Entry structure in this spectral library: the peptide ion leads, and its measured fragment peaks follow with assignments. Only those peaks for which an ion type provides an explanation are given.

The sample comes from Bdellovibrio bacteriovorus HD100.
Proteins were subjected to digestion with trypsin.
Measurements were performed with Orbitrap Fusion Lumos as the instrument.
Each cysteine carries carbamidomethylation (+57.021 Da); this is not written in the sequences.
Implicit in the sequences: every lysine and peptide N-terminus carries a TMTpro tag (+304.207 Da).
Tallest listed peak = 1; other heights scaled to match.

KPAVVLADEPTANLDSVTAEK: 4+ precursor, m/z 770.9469
305.214|0.071 <cleaved tag>
384.187|0.113 <internal PTAN>
451.319|0.291 <y1>
502.840|0.187 <b4(2+)>
552.375|0.334 <b5(2+)>
580.361|0.353 <y2>
608.916|0.295 <b6(2+)>
644.435|0.247 <b7(2+)>
651.399|0.249 <y3>
701.948|0.476 <b8(2+)>
752.447|0.474 <y4>
766.469|1.000 <b9(2+)>
856.511|0.126 <b11-H2O(2+)>
865.520|0.095 <b11(2+)>
958.062|0.073 <b13(2+)>
1053.576|0.079 <y7>
Confidence: 0.99

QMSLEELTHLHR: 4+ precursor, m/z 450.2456
110.071|0.078 <H immonium>
173.128|0.176 <internal SL-CO>
175.118|0.195 <y1>
201.123|0.054 <internal SL>
215.139|0.093 <internal LT>
241.082|0.042 <internal EE-H2O>
243.133|0.089 <internal LE>
259.092|0.081 <internal EE>
281.663|0.125 <y4(2+)>
295.150|0.041 <y2-NH3>
305.214|0.117 <cleaved tag>
312.177|0.226 <y2>
332.187|0.109 <y5(2+)>
372.175|0.062 <internal LEE>
388.728|0.078 <y6(2+)>
405.277|0.139 <a1>
425.261|0.260 <y3>
433.273|1.000 <b1>
444.245|0.088 <y7-H2O(2+)>
453.249|0.074 <y7(2+)>
508.766|0.154 <y8-H2O(2+)>
517.771|0.093 <y8(2+)>
536.318|0.042 <a2>
562.319|0.269 <y4>
564.314|0.227 <b2>
574.314|0.052 <y9(2+)>
617.828|0.040 <y10(2+)>
633.334|0.092 <b3-H2O>
634.321|0.056 <b3-NH3>
651.344|0.124 <b3>
663.367|0.345 <y5>
776.450|0.165 <y6>
905.492|0.178 <y7>
1034.534|0.131 <y8>
Confidence: 0.99

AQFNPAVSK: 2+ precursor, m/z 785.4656
305.214|0.174 <cleaved tag>
348.256|0.147 <a1>
376.251|0.472 <b1>
451.320|0.253 <y1>
476.314|0.089 <a2>
504.310|0.507 <b2>
538.351|0.676 <y2>
623.383|0.171 <a3>
637.420|0.340 <y3>
651.379|0.341 <b3>
708.455|0.088 <y4>
737.427|0.115 <a4>
765.420|0.924 <b4>
776.955|0.240 <precursor-NH3(2+)>
805.509|1.000 <y5>
862.479|0.107 <b5>
905.513|0.091 <a6>
919.554|0.231 <y6>
933.507|0.334 <b6>
1004.590|0.101 <a7>
1032.580|0.285 <b7>
1066.616|0.134 <y7>
1119.617|0.120 <b8>
1177.652|0.046 <y8-NH3>
1194.675|0.087 <y8>
Confidence: 0.99

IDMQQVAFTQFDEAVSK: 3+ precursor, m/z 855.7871
120.080|0.080 <F immonium>
230.113|0.100 <internal TQ>
245.076|0.036 <internal DE>
249.123|0.039 <internal FT>
263.102|0.044 <internal FD>
305.214|0.047 <cleaved tag>
316.112|0.044 <internal DEA>
377.180|0.050 <internal FTQ>
391.159|0.051 <internal QFD>
418.298|0.127 <b1>
451.319|0.404 <y1>
492.205|0.044 <internal TQFD>
533.325|0.293 <b2>
538.351|1.000 <y2>
637.419|0.356 <y3>
664.365|0.227 <b3>
708.456|0.236 <y4>
792.422|0.318 <b4>
837.498|0.083 <y5>
892.484|0.049 <a5>
920.481|0.493 <b5>
952.525|0.129 <y6>
1019.549|0.343 <b6>
1090.587|0.312 <b7>
1099.592|0.108 <y7>
1209.652|0.045 <a8>
1237.654|0.124 <b8>
1320.698|0.037 <b9-H2O>
1338.705|0.044 <b9>
Confidence: 0.99

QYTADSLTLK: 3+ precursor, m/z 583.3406
197.128|0.132 <internal LT-H2O>
215.139|0.045 <internal LT>
288.118|0.047 <internal TAD>
305.214|0.103 <cleaved tag>
405.278|0.080 <a1>
433.273|0.850 <b1>
451.320|1.000 <y1>
564.404|0.444 <y2>
596.337|0.306 <b2>
665.452|0.385 <y3>
679.375|0.096 <b3-H2O>
697.384|0.255 <b3>
768.421|0.141 <b4>
883.447|0.273 <b5>
952.468|0.236 <b6-H2O>
970.479|0.221 <b6>
Confidence: 0.99